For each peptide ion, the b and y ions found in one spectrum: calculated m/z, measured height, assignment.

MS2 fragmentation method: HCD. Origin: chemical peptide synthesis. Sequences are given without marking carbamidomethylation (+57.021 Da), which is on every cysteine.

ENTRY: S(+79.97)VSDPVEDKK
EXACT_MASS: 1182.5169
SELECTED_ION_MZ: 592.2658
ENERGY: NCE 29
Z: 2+
m/e,int,Ion
147.113,9.0,y(1)
267.074,9.0,b(2)
275.208,28.0,y(2)
354.106,3.0,b(3)
358.203,10.0,y(6) 2+
390.235,9.0,y(3)
415.716,1.0,y(7) 2+
459.232,11.0,y(8) 2+
469.133,3.0,b(4)
508.767,5.0,y(9) 2+
519.277,7.0,y(4)
618.346,3.0,y(5)
715.398,100.0,y(6)
830.425,17.0,y(7)
917.457,34.0,y(8)
$$$$

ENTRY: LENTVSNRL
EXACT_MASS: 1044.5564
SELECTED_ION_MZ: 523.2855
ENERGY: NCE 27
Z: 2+
m/e,int,Ion
243.134,63.0,b(2)
288.203,2.0,y(2)
345.201,1.0,y(6) 2+
357.177,12.0,b(3)
402.246,8.0,y(3)
457.738,6.0,b(8) 2+
458.225,14.0,b(4)
466.743,3.0,y(8) 2+
489.278,84.0,y(4)
557.293,3.0,b(5)
588.346,48.0,y(5)
689.394,29.0,y(6)
803.437,100.0,y(7)
914.469,4.0,b(8)
932.480,15.0,y(8)
$$$$

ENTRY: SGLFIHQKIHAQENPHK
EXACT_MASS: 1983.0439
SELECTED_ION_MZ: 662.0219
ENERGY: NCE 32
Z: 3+
m/e,int,Ion
145.061,5.6,b(2)
147.113,52.8,y(1)
258.145,100.0,b(3)
284.172,16.7,y(2)
381.224,27.8,y(3)
405.213,41.7,b(4)
480.736,19.4,y(8) 2+
581.330,22.2,b(10) 2+
601.325,13.9,y(10) 2+
624.310,8.3,y(5)
655.356,8.3,b(6)
665.355,16.7,y(11) 2+
733.884,100.0,y(12) 2+
745.399,11.1,b(13) 2+
752.369,16.7,y(6)
783.415,8.3,b(7)
790.426,38.9,y(13) 2+
802.421,47.2,b(14) 2+
823.406,38.9,y(7)
850.947,22.2,b(15) 2+
911.510,11.1,b(8)
920.502,13.9,y(15) 2+
960.465,25.0,y(8)
1201.644,13.9,y(10)
$$$$

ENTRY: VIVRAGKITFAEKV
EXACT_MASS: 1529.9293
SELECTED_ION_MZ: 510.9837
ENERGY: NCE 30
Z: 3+
m/e,int,Ion
118.086,26.0,y(1)
213.160,21.0,b(2)
246.181,24.0,y(2)
270.187,10.0,b(5) 2+
347.692,4.0,y(6) 2+
375.224,7.0,y(3)
419.287,38.0,b(8) 2+
446.261,27.0,y(4)
469.811,11.0,b(9) 2+
543.345,5.0,b(10) 2+
578.864,5.0,b(11) 2+
593.329,36.0,y(5)
596.388,4.0,b(6)
643.385,21.0,b(12) 2+
659.896,76.0,y(12) 2+
694.377,53.0,y(6)
707.432,35.0,b(13) 2+
716.438,100.0,y(13) 2+
724.483,59.0,b(7)
807.461,6.0,y(7)
837.567,12.0,b(8)
$$$$

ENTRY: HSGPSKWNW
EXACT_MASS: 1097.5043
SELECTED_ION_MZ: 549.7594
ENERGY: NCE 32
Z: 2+
m/e,int,Ion
205.097,28.0,y(1)
225.098,100.0,b(2)
282.120,12.0,b(3)
317.161,8.0,y(4) 2+
319.140,28.0,y(2)
390.693,10.0,b(7) 2+
447.714,33.0,b(8) 2+
466.204,17.0,b(5)
505.219,5.0,y(3)
594.299,35.0,b(6)
633.314,17.0,y(4)
720.346,4.0,y(5)
780.379,15.0,b(7)
817.399,14.0,y(6)
874.421,35.0,y(7)
894.422,13.0,b(8)
961.453,33.0,y(8)
$$$$

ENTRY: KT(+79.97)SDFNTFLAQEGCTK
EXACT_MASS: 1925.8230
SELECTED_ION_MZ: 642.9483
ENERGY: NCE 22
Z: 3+
m/e,int,Ion
147.113,14.0,y(1)
361.661,12.0,y(6) 2+
397.179,18.0,y(7) 2+
437.671,27.0,b(7) 2+
453.721,13.0,y(8) 2+
465.213,33.0,y(4)
511.205,23.0,b(8) 2+
567.747,30.0,b(9) 2+
594.255,37.0,y(5)
603.266,16.0,b(10) 2+
667.295,8.0,b(11) 2+
722.314,57.0,y(6)
731.816,11.0,b(12) 2+
773.287,15.0,b(6)
793.351,100.0,y(7)
874.334,31.0,b(7)
906.435,67.0,y(8)
1021.403,33.0,b(8)
1134.487,18.0,b(9)
$$$$